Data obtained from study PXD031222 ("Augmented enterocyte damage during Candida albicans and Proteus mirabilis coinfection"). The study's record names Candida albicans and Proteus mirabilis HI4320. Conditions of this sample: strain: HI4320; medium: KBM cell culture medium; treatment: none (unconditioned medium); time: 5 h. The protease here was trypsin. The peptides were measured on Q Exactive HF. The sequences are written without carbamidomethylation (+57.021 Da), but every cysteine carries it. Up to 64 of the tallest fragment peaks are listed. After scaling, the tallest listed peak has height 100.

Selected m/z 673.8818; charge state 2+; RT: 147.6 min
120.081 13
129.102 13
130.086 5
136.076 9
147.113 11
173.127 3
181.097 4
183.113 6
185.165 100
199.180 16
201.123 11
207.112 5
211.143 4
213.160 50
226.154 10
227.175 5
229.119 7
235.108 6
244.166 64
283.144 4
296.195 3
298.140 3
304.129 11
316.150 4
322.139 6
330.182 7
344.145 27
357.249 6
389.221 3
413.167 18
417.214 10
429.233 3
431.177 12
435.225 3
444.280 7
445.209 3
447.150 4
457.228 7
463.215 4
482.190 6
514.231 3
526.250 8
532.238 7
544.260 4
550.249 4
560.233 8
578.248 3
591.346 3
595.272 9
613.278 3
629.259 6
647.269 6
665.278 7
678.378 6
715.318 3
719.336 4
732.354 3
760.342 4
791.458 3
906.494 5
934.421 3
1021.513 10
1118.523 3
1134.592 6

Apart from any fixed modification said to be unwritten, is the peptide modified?
No, none to report.

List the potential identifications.
VLIDDLSFSIPK
Certainty: 0.99
Alternatives: n/a

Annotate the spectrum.
147.113 -> y1, 244.166 -> y2, 357.249 -> y3, 444.280 -> y4, 591.346 -> y5, 678.378 -> y6, 791.458 -> y7, 906.494 -> y8, 1021.513 -> y9, 1134.592 -> y10, 213.160 -> b2, 129.102 -> y1-18, 130.086 -> y1-17, 226.154 -> y2-18, 185.165 -> a2, 173.127 -> int LS-28, 183.113 -> int LS-18, 199.180 -> int LI-28, 201.123 -> int LS, 207.112 -> int SF-28, 211.143 -> int IP, 227.175 -> int LI, 229.119 -> int ID, 235.108 -> int SF, 298.140 -> int DLS-18, 304.129 -> int SFS-18, 316.150 -> int DLS, 322.139 -> int SFS, 344.145 -> int IDD, 431.177 -> int DDLS, 435.225 -> int LSFS, 457.228 -> int LIDD, 463.215 -> int DLSF, 120.081 -> F immonium

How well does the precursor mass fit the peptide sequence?
Theory gives m/z 673.8819; the error is then -0.2 ppm.

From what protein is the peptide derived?
Energy-dependent translational throttle protein EttA (ettA, B4EY48, Proteus mirabilis), residues 337 to 348.

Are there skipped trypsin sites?
No, none.

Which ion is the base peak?
Assignment for m/z 185.165: a2, i.e. the first 2 residues (VL), charge 1+, minus CO.